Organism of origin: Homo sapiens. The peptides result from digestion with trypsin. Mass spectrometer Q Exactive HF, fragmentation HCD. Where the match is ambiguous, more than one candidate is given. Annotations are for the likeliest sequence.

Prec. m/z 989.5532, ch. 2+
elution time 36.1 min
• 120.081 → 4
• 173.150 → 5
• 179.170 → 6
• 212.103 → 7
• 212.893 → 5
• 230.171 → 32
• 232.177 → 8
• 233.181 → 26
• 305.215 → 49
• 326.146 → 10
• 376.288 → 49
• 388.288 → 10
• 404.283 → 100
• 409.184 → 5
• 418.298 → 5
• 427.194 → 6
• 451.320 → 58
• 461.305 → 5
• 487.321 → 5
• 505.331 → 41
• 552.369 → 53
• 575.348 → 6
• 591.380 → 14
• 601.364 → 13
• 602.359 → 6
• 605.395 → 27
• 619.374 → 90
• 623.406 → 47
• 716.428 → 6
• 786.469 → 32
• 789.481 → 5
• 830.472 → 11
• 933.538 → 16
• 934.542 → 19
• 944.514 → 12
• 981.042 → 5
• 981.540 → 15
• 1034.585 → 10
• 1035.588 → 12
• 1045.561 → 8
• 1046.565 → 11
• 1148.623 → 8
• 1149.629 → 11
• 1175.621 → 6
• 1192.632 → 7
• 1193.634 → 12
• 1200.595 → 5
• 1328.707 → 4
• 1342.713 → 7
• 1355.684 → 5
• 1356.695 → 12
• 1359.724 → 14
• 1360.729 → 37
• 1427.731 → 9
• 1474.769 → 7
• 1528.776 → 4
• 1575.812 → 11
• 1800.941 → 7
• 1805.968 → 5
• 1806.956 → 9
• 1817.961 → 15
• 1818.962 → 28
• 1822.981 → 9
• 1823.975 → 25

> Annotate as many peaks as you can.
mz,ion
404.283,b_1
619.374,b_3
451.320,y_1
552.369,y_2
305.215,whole tag
376.288,a_1
623.406,y_3
505.331,b_2
786.469,y_4
605.395,y_3-H2O
933.538,y_5
1359.724,y_9
591.380,a_3
601.364,b_3-H2O
944.514,b_6
1035.588,y_6 isotope
1149.629,y_7 isotope
1046.565,b_7 isotope
830.472,b_5
1034.585,y_6
326.146,internal NPN
1045.561,b_7
1148.623,y_7
1192.632,b_8
212.103,internal NP
427.194,internal TNPN
716.428,b_4
1355.684,b_9
487.321,b_2-H2O
981.042,parent-NH3^2+
120.081,imm(F)

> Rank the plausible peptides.
(tmtpro)-VTNPNNTFYATK(tmtpro)
Reliability: firm, 99%

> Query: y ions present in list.
y1, y2, y3, y4, y5, y6, y7 and y9.